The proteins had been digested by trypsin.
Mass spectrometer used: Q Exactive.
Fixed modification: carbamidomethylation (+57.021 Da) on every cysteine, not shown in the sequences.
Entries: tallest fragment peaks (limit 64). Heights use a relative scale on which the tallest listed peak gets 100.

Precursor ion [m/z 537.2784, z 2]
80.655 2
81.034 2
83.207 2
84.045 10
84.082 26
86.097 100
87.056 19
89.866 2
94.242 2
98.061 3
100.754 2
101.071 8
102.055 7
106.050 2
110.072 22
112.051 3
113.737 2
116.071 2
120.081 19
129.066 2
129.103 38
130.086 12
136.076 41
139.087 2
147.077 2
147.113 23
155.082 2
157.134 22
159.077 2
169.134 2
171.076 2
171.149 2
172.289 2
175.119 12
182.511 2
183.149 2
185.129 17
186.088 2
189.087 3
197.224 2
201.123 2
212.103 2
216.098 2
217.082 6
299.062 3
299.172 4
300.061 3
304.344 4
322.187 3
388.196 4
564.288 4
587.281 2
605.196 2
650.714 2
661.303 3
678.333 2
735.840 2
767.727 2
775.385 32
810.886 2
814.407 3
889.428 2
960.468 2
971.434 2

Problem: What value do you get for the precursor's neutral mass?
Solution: 1072.542 Da, where the mass equals 2 times (m/z − 1.00728).

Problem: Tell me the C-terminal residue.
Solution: It is arginine (R).

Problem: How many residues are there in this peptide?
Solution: Its length is 9 residues.

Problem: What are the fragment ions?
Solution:
175.119,y1
322.187,y2
564.288,y4
678.333,y5
775.385,y6
388.196,y6 2+
889.428,y7
960.468,y8
185.129,b2
299.172,b3
661.303,y5-NH3
157.134,a2
186.088,internal-AN
212.103,internal-NP
84.045,Imm-Q-NH3
86.097,Imm-L/I
87.056,Imm-N
101.071,Imm-Q
120.081,Imm-F

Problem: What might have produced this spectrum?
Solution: LANPNNQFR [99%]